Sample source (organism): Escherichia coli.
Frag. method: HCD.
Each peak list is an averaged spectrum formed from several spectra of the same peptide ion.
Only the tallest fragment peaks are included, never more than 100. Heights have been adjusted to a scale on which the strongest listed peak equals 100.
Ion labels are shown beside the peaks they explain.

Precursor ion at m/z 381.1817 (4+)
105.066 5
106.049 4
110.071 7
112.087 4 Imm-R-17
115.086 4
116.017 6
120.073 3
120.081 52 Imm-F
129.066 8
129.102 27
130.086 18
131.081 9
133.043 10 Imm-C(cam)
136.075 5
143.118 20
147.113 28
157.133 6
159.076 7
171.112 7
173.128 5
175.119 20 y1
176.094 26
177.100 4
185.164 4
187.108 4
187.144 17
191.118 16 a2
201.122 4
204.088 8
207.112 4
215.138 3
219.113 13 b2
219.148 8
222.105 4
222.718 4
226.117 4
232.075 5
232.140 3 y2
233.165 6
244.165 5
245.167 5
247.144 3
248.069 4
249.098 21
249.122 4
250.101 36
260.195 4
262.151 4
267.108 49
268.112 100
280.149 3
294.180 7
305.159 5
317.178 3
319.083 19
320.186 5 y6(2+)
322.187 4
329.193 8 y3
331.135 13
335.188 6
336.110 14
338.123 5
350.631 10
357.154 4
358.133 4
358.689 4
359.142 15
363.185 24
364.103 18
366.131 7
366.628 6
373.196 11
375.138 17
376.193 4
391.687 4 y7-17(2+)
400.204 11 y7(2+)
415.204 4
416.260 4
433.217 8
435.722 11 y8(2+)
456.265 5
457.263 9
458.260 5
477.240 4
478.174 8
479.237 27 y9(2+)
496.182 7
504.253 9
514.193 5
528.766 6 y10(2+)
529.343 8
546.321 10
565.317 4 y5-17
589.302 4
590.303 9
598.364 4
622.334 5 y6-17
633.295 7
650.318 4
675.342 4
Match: AFSC[Carbamidomethyl]VSAC[Carbamidomethyl]GPRPGR
Assignment confidence: 99%
Mods: carbamidomethylation on C4 and carbamidomethylation on C8 | Formula: C62H100N22O19S2 | Calculated mass: 1520.6977 Da